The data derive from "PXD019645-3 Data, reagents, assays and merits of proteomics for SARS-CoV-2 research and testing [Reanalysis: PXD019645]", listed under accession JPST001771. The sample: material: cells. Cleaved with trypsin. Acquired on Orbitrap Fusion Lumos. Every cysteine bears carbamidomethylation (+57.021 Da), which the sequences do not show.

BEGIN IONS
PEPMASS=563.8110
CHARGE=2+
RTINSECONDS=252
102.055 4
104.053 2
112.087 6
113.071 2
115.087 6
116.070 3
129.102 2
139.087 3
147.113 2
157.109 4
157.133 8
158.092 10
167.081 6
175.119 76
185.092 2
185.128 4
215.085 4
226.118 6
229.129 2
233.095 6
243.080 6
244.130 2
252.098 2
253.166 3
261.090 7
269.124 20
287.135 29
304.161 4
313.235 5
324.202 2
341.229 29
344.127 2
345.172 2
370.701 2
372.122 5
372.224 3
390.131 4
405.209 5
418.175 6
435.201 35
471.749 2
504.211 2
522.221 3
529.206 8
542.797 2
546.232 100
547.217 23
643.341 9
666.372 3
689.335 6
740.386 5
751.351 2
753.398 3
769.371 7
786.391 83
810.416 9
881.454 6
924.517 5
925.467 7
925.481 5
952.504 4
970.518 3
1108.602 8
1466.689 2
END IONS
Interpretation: ALRPPMSQAR 0.99
Modifications: none
Error: -0.2 ppm
Matched intensity: 51%
Bond coverage: 7 of 9
Order not shown by the fragments: A1-L2, P5-M6
Fragment annotation: 104.053 is imm. M; 112.087 is imm. R-17; 157.109 is y1-18; 157.133 is a2; 158.092 is y1-17; 175.119 is y1; 185.128 is b2; 229.129 is y2-17; 269.124 is internal SQA-18; 287.135 is internal SQA; 313.235 is a3; 324.202 is b3-17; 341.229 is b3; 345.172 is y6^2; 418.175 is internal MSQA; 471.749 is y8^2; 666.372 is b6; 689.335 is y6; 753.398 is b7; 769.371 is y7-17; 786.391 is y7; 881.454 is b8; 925.467 is y8-17; 952.504 is b9